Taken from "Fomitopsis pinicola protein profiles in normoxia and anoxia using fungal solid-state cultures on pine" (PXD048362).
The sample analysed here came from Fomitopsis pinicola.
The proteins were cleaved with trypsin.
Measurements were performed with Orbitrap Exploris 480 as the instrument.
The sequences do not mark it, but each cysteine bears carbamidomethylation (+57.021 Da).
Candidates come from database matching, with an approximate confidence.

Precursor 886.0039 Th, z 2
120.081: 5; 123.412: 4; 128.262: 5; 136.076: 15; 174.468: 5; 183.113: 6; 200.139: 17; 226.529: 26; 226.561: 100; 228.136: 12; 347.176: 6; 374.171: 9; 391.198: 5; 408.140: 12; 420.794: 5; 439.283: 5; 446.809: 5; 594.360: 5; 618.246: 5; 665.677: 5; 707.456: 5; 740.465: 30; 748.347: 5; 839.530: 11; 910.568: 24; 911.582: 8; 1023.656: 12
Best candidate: QVYEDLLAVPVIQGVK
Reliability: probable
Theoretical neutral mass: 1769.9927 Da
Precursor mass error: +0.3 ppm
Share of listed intensity explained: 46%
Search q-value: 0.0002
Order not shown by the fragments: Q1-V2, E4-L6, P10-K16
Fragment matches: 740.47 [y7], 839.53 [y8], 910.57 [y9], 1023.66 [y10], 228.14 [b2], 391.20 [b3], 748.35 [b6], 374.17 [b3-17], 618.25 [b5-17], 200.14 [a2], 408.14 [int YED], 594.36 [int PVIQGV], 136.08 [imm. Y]